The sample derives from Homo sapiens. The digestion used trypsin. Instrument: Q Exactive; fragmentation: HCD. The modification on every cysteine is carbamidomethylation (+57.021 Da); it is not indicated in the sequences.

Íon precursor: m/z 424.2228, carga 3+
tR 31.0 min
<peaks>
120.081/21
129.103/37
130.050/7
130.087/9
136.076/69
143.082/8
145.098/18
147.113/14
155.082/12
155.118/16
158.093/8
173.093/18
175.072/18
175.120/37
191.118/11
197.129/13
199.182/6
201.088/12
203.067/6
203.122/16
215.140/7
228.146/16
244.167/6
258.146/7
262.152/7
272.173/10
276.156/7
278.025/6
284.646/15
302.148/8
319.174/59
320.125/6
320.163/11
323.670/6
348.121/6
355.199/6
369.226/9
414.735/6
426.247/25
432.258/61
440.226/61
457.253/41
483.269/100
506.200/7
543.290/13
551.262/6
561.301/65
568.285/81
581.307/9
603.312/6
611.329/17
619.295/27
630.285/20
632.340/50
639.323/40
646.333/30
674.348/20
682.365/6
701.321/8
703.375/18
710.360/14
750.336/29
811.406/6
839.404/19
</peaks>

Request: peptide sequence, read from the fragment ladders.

The precursor sits at m/z 424.2228 with charge 3+, so the neutral mass is 1269.647 Da.

Reading from the C-terminal end, the y series starts at water plus a proton (19.018):
y1 175.120: +156.102 = R
y2 262.152: +87.032 = S
y3 319.174: +57.022 = G
y4 432.258: +113.084 = L/I
y5 561.301: +129.043 = E
y6 632.340: +71.039 = A
y7 703.375: +71.035 = A
From the last y ion to the intact peptide (MH+): 567.28 = an unresolved gap

Reading from the N-terminal end, the b series starts at a proton (1.007):
b2 228.146: +227.139 = a gap that could be A + R, or L/I + N, or Q + V
b4 440.226: +212.080 = a gap that could be D + P
b5 568.285: +128.059 = Q
b6 639.323: +71.038 = A
b7 710.360: +71.037 = A
b8 839.404: +129.044 = E

Combined: <227.139><212.080>QAAELGSR. These steps give only the mass of each gap. Any L could be I.

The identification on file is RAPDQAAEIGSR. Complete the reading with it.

- RA: calculated 227.138, observed 227.139
- PD: calculated 212.080, observed 212.080
Total: 1269.643 Da calculated, 1269.647 Da from the precursor.

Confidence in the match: 99%
Labelled peaks: 568.285 = b5; 561.301 = y5; 440.226 = b4; 432.258 = y4; 319.174 = y3; 632.340 = y6; 639.323 = b6; 175.120 = y1; 839.404 = b8; 703.375 = y7; 173.093 = int AE-CO; 611.329 = a6; 228.146 = b2; 284.646 = b5(2+); 710.360 = b7; 543.290 = y5-H2O; 201.088 = int AE; 320.163 = b6(2+); 302.148 = y3-NH3; 143.082 = int AA; 158.093 = y1-NH3; 258.146 = int IGS; 262.152 = y2; 682.365 = a7; 811.406 = a8; 551.262 = b5-NH3